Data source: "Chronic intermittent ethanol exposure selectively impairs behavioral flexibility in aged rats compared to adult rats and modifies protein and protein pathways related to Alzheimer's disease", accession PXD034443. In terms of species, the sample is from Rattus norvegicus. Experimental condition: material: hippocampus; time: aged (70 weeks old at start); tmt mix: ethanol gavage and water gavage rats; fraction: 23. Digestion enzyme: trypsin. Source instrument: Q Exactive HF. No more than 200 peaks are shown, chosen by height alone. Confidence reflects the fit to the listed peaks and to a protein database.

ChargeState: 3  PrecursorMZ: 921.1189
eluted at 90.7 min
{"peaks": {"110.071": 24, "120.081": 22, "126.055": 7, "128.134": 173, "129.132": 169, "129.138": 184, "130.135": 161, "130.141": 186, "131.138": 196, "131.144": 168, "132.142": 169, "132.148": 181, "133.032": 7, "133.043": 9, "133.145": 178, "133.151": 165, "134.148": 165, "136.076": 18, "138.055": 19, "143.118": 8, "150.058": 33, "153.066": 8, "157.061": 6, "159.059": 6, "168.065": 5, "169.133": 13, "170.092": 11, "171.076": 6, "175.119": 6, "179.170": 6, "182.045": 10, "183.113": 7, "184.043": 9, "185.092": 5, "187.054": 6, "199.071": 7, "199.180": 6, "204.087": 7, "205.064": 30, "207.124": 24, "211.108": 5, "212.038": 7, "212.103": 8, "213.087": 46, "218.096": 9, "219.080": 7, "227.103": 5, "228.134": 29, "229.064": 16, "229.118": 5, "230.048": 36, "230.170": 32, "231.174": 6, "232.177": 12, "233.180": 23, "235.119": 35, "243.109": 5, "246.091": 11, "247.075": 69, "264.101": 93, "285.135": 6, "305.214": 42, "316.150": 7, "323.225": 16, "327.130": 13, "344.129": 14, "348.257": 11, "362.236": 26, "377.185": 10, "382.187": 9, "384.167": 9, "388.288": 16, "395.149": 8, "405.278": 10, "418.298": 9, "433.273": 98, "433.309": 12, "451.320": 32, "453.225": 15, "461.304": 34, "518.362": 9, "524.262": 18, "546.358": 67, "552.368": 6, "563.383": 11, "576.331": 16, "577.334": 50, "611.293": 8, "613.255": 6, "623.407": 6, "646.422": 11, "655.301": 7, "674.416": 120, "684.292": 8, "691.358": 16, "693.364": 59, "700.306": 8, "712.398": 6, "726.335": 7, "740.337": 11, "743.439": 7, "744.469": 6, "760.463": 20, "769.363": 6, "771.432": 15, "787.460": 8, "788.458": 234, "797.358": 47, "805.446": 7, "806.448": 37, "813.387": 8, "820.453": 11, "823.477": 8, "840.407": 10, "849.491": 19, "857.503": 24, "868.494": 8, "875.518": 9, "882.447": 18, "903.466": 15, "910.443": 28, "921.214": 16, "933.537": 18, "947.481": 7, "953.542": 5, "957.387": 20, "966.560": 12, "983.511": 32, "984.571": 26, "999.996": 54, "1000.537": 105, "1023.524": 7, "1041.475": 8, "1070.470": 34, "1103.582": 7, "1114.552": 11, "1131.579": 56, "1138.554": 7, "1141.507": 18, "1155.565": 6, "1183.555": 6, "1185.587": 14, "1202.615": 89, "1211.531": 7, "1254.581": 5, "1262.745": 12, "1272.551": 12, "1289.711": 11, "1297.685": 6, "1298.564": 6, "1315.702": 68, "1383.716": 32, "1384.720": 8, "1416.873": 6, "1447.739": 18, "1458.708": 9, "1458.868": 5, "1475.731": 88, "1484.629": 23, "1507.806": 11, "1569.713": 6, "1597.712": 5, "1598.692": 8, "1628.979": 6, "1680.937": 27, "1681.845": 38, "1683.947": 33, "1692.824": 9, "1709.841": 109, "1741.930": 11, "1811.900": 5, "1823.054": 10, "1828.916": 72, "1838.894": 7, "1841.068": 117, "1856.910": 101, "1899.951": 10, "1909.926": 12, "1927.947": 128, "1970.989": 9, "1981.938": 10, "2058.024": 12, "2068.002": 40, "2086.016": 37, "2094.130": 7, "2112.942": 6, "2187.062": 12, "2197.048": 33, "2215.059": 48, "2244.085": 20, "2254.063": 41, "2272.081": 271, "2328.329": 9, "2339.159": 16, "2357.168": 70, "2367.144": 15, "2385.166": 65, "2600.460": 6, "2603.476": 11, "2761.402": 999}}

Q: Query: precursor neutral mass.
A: 2760.335 Da, obtained as 3 × (m/z − 1.00728).

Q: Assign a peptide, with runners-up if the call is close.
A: [TMTpro]-QLQNPDMALC[Carbamidomethyl]PHFAASEGLINM
Posterior probability: 0.99

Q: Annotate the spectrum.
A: immonium H at 110.071; immonium F at 120.081; reporter at 128.134; reporter at 129.132; reporter at 129.138; reporter at 130.135; reporter at 130.141; reporter at 131.138; reporter at 131.144; reporter at 132.142; reporter at 132.148; immonium C(cam) at 133.043; reporter at 133.145; reporter at 133.151; reporter at 134.148; y1 at 150.058; int. PD-CO at 185.092; int. PH-CO at 207.124; int. NP at 212.103; int. PD at 213.087; int. IN at 228.134; int. PH at 235.119; int. QN at 243.109; y2-H2O at 246.091; y2-NH3 at 247.075; y2 at 264.101; int. HF at 285.135; tag ion at 305.214; int. NPD at 327.130; int. PDM at 344.129; y3 at 377.185; int. PHF at 382.187; int. C[Carbamidomethyl]PH at 395.149; a1 at 405.278; b1 at 433.273; int. PHFA at 453.225; a2 at 518.362; int. PHFAA at 524.262; b2 at 546.358; int. PHFAAS at 611.293; a3 at 646.422; b3 at 674.416; a4 at 760.463; b4-NH3 at 771.432; b4 at 788.458; b6-NH3 at 983.511; b15++ at 999.996; b6 at 1000.537; a7 at 1103.582; b7-NH3 at 1114.552; b7 at 1131.579; b8-NH3 at 1185.587; b8 at 1202.615; b9-H2O at 1297.685; b9 at 1315.702; a10 at 1447.739; b10-NH3 at 1458.708; b10 at 1475.731; a12 at 1681.845; b12-NH3 at 1692.824; b12 at 1709.841; a13 at 1828.916; b13-H2O at 1838.894; b13 at 1856.910; a14 at 1899.951; b14-H2O at 1909.926; b14 at 1927.947; a16 at 2058.024; b16-H2O at 2068.002; b16 at 2086.016; a17 at 2187.062; b17-H2O at 2197.048; b17 at 2215.059; a18 at 2244.085; b18-H2O at 2254.063; b18 at 2272.081; a19 at 2357.168; b19-H2O at 2367.144; b19 at 2385.166